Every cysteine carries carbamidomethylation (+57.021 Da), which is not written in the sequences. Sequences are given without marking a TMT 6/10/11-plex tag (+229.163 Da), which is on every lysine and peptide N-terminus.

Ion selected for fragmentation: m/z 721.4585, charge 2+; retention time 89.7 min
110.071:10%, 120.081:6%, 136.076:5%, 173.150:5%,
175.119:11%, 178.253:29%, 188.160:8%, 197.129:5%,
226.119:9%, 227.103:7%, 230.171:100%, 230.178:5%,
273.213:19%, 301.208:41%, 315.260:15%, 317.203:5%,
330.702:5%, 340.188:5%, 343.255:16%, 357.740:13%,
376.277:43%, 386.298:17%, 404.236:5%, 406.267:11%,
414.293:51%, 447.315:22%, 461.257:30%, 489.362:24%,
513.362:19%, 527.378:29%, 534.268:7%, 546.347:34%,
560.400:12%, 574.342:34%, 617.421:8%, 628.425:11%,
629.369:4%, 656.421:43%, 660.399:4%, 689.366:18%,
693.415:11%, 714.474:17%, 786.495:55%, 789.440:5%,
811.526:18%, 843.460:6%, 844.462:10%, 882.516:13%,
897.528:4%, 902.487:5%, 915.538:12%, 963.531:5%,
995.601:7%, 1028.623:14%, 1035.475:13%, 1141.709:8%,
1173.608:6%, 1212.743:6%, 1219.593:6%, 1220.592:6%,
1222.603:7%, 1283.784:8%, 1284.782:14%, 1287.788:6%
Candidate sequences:
#1 AILEPEIAK	99%
PTMs: only the fixed ones | Molecular formula: C61[13C]8H118N12[15N]2O18 | Intensity explained: 50% | Cleavages seen: 7 of 8 | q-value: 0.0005 | Precursor neutral mass: 1440.902 Da | Specificity: one end was not made by the enzyme
Annotated peaks: whole tag (230.17) | a_1 (273.21) | b_1 (301.21) | internal-LEP (340.19) | y_1 (376.28) | a_2 (386.30) | b_2 (414.29) | y_2 (447.32) | b_3 (527.38) | y_3 (560.40) | a_4 (628.43) | b_4 (656.42) | y_5 (786.50) | b_6 (882.52) | y_6-H2O (897.53) | y_6 (915.54) | b_7 (995.60) | y_7 (1028.62) | y_8 (1141.71)

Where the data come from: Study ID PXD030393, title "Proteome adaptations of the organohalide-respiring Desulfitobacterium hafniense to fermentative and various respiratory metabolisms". The sample was sourced from Desulfitobacterium hafniense DCB-2. Sample conditions: strain: DCB-2; material: cells; extract: OFF-Gel peptide fraction; fraction: 02. Proteins were proteolysed with trypsin. Fragmentation was carried out by HCD, with Orbitrap Fusion Lumos as the instrument.